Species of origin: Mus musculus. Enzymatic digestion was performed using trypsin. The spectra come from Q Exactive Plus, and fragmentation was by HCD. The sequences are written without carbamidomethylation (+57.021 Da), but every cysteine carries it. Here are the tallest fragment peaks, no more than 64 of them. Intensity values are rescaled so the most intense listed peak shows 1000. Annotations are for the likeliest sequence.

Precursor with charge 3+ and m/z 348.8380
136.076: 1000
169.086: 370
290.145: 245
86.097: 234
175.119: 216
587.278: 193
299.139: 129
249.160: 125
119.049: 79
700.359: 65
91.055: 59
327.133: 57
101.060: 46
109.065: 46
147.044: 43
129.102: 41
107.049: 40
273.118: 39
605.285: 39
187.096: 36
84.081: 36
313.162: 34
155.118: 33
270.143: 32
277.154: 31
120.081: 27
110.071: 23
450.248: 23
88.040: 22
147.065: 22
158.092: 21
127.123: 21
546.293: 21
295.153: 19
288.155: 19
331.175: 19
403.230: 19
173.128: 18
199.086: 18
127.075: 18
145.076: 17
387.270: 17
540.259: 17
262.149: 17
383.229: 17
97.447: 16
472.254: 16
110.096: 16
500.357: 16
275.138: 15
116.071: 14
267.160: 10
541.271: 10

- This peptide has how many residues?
  Length: 8 residues.

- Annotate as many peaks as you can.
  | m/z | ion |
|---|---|
| 175.119 | y1 +R |
| 290.145 | y2 +D |
| 403.230 | y3 +L |
| 605.285 | y5 +DS |
| 327.133 | b2 +YY |
| 158.092 | y1-NH3 |
| 273.118 | y2-NH3 |
| 472.254 | y4-H2O |
| 587.278 | y5-H2O |
| 700.359 | y6-H2O |
| 299.139 | a2 |
| 249.160 | int YL-CO |
| 277.154 | int YL |
| 86.097 | immonium L/I |
| 88.040 | immonium D |
| 136.076 | immonium Y |

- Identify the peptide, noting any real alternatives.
  YYLDSLDR, probability 95%

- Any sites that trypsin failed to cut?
  No, none.

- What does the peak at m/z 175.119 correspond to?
  At m/z 175.119 the ion is y1, which denotes the last residue (R), charge 1+.

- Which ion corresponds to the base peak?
  m/z 136.076 is labelled immonium Y, which refers to the immonium ion of tyrosine.

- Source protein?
  Guanine nucleotide-binding protein G(o) subunit alpha (Gnao1, P18872), residues 155 to 162.